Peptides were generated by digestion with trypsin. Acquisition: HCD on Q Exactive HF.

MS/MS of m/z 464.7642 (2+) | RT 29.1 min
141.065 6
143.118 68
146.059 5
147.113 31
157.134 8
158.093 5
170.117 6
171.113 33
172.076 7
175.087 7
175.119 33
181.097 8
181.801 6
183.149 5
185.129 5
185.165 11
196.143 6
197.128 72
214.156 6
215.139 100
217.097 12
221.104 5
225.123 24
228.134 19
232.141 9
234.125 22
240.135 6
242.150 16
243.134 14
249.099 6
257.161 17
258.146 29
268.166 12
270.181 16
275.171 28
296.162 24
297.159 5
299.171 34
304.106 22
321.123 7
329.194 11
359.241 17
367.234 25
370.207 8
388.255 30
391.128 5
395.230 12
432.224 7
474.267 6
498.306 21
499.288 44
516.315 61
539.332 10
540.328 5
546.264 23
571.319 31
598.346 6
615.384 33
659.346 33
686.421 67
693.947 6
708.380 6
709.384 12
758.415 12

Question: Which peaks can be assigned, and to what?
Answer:
143.12  a2
171.11  b2
175.12  y1
659.35  y6
546.26  y5
270.18  b3
758.42  y7
232.14  y2
432.22  y4
158.09  y1-NH3

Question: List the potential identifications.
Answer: GLVLNAEGR 99%